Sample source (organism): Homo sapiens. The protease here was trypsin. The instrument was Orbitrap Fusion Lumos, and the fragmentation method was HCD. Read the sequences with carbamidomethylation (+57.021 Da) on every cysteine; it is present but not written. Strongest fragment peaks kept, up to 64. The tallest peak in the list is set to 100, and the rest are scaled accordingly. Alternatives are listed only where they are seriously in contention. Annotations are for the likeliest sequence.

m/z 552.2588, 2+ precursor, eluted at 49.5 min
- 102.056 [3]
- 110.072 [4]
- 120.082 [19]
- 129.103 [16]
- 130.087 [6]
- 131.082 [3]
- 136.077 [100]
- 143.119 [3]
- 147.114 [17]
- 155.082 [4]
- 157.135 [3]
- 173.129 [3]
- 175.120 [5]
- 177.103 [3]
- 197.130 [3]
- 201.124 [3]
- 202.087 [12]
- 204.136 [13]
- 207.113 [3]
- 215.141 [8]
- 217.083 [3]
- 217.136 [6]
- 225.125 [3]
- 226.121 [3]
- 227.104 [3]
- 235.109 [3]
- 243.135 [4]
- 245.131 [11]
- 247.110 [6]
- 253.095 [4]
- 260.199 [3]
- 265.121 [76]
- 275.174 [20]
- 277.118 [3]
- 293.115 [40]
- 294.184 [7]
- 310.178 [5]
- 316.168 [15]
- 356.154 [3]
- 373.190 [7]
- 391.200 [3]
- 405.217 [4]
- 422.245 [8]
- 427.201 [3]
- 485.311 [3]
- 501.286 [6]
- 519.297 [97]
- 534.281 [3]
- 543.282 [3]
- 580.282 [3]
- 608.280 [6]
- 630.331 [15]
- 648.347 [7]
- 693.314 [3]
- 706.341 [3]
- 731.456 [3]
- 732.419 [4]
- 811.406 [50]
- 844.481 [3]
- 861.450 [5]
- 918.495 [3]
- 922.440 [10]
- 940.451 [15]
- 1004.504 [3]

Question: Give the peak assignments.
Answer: 136.077 [imm(Y)] | 519.297 [y5+] | 265.121 [a2+] | 811.406 [y7+] | 293.115 [b2+] | 275.174 [y3+] | 120.082 [imm(F)] | 147.114 [y1+] | 129.103 [y1-H2O+] | 316.168 [int. PFA] | 940.451 [y8+] | 204.136 [y2+] | 245.131 [int. PF] | 922.440 [y8-H2O+] | 422.245 [y4+] | 648.347 [y6+] | 373.190 [int. PFAG] | 130.087 [y1-NH3+] | 217.136 [int. PF-CO] | 405.217 [y4-NH3+] | 227.104 [int. Q(deam)P] | 102.056 [imm(E)]

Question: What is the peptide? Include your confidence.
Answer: YEYQ(deam)PFAGK (99%)